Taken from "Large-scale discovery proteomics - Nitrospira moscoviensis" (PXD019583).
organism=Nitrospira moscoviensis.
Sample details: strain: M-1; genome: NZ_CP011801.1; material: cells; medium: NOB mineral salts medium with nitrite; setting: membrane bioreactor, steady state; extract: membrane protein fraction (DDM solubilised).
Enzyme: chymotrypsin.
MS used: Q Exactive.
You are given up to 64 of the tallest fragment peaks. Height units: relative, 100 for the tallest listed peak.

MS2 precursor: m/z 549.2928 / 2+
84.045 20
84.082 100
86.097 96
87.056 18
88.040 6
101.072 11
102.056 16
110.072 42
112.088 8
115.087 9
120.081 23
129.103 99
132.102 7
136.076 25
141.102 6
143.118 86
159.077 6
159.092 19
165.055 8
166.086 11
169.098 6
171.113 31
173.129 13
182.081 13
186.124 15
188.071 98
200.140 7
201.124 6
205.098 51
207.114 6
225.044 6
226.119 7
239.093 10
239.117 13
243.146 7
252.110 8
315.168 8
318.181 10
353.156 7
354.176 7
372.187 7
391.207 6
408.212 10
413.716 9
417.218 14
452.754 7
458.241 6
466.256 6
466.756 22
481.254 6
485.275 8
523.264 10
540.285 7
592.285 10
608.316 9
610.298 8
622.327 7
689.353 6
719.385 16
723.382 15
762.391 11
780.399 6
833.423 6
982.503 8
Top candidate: AVTHNKELW (confident)
Modifications: none
Chemical formula: C50H76N14O14
Precursor error: +4.1 ppm
Explained intensity: 49%
Protein match: Lipoprotein (NITMOv2_4118, A0A0K2GHS3)
Location: 98-106
Organism: Nitrospira moscoviensis
Peak assignments: 84.082 imm K-17, 86.097 imm L/I, 143.118 a2, 205.098 y1, 110.072 imm H, 171.113 b2, 84.045 imm E-18, 159.092 imm W, 87.056 imm N, 102.056 imm E, 762.391 b7-18, 523.264 b5, 318.181 y2, 413.716 y6^2+, 485.275 int NKEL, 372.187 int NKE, 540.285 precursor-18^2+, 353.156 int THN, 354.176 int NKE-18, 481.254 int THNK, 391.207 b4-18, 780.399 b7